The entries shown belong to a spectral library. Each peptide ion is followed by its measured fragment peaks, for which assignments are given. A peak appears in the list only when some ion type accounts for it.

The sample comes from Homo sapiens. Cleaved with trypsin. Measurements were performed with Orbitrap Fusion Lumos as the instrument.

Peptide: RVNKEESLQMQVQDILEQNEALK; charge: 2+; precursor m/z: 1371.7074
331.236/0.116 [y3]
370.219/0.081 [b3]
460.279/0.101 [y4]
471.216/0.070 [int. QVQD]
574.317/0.138 [y5]
627.349/0.090 [b5]
702.376/0.215 [y6]
756.402/0.195 [b6]
831.422/0.221 [y7]
843.428/0.190 [b7]
928.515/0.114 [a8]
944.507/0.311 [y8]
956.518/0.219 [b8]
1057.582/0.426 [y9]
1084.578/0.148 [b9]
1172.609/0.107 [y10]
1206.592/0.190 [b20 2+]
1215.605/0.145 [b10]
1242.115/0.199 [b21 2+]
1298.648/0.175 [b22 2+]
1343.669/0.228 [b11]
1362.704/0.206 [precursor-H2O 2+]
1363.192/1.000 [precursor-NH3 2+]
1399.729/0.108 [y12]
1442.727/0.174 [b12]
1570.796/0.196 [b13]
1685.812/0.397 [b14]
1798.902/0.117 [b15]
1799.910/0.178 [b15 M+1]
1912.002/0.136 [b16]
Match confidence: 0.99